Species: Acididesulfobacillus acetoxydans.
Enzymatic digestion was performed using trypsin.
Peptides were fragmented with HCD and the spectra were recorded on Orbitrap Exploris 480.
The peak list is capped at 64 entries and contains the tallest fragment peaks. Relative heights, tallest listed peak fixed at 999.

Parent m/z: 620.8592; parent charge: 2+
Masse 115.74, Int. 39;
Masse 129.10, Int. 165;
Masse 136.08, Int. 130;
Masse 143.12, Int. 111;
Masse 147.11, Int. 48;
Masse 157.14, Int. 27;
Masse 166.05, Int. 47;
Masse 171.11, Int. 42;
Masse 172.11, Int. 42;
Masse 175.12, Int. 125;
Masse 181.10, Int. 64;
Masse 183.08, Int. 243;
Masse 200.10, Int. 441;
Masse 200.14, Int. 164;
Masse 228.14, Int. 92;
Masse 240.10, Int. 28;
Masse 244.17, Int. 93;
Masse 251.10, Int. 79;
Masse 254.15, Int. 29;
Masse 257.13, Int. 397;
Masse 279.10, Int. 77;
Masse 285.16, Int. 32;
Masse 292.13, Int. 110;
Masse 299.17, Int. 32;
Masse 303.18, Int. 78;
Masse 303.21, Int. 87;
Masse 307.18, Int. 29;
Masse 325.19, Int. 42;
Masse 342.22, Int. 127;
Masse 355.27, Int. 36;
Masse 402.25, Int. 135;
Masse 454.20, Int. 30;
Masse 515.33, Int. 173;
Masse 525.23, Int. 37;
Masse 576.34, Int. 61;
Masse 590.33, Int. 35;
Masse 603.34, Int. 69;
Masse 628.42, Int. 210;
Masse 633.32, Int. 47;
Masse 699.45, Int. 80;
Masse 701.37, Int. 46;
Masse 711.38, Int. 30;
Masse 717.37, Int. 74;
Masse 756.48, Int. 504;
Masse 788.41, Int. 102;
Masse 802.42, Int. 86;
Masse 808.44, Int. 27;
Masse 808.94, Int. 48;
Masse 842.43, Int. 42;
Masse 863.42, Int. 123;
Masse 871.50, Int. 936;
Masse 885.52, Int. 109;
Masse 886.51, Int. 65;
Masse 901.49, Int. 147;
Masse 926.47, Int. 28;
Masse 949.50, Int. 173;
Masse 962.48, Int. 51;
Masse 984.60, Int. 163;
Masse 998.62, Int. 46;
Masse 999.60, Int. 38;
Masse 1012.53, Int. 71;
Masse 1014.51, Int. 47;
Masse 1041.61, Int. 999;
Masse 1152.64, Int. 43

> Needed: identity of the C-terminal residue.
The residue is arginine (R).

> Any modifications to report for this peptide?
No, none.

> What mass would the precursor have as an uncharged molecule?
1239.704 Da. Working: subtract the proton mass 1.00728 from the m/z, then multiply by 2.

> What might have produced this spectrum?
* AQGIDGALLVQR [99%]

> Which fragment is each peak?
1041.61 y10
871.50 y8
756.48 y7
200.10 b2
257.13 b3
183.08 b2-NH3
628.42 y5
515.33 y4
984.60 y9
402.25 y3
175.12 y1
699.45 y6
303.18 y2
576.34 y11-H2O++
1152.64 y11-NH3
172.11 a2
525.23 b6-NH3
299.17 int(QGI)
240.10 b3-NH3
Probably mixed in: GIGILASNGGNIR/2 at m/z 621.36, with b2 171.11, b3 228.14, y7 717.37, y8 788.41, y9 901.49